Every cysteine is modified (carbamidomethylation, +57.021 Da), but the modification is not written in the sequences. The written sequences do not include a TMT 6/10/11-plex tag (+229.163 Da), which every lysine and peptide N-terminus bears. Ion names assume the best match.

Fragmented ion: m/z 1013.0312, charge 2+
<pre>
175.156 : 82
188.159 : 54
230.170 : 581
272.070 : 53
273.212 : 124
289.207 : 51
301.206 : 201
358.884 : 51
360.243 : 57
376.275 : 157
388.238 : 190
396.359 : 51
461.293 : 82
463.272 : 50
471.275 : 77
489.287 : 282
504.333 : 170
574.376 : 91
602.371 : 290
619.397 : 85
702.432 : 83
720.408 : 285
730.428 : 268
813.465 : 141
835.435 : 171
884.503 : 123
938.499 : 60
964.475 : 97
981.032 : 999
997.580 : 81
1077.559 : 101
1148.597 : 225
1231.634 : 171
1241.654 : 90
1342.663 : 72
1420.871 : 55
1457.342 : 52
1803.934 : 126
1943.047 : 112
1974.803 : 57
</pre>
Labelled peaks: 230.17 [intact tag], 273.21 [a(1)], 301.21 [b(1)], 360.24 [a(2)], 376.28 [y(1)], 388.24 [b(2)], 461.29 [a(3)], 471.28 [b(3)-H2O], 489.29 [b(3)], 504.33 [y(2)], 574.38 [a(4)], 602.37 [b(4)], 702.43 [a(5)], 720.41 [y(4)], 730.43 [b(5)], 813.47 [b(6)-CH4SO], 835.44 [y(5)], 884.50 [b(7)-CH4SO], 964.48 [y(6)], 981.03 [precursor-CH4SO(2+)], 997.58 [b(8)-CH4SO], 1077.56 [y(7)], 1148.60 [y(8)], 1231.63 [y(9)-CH4SO], 1241.65 [b(10)-CH4SO]
Candidate: ASTLQM[+15.9949]ALEDSEQK
Probability correct: 99%
Other possibilities: nothing close
PTMs: oxidation on M6
Chemical formula: C79[13C]8H147N19[15N]2O31S
Monoisotopic mass: 2024.0502 Da
Intensity explained: 84%
Cleavages seen: 12 of 13
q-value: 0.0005
Organism: Mus musculus
Observed mass: 2024.048 Da

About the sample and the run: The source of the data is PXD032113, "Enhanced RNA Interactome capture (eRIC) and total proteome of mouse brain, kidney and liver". Sample from Mus musculus. Conditions of this sample: strain: C57BL/6J; genotype: wild type. Peptides were produced with trypsin as the protease. These spectra were measured on Orbitrap Fusion Lumos.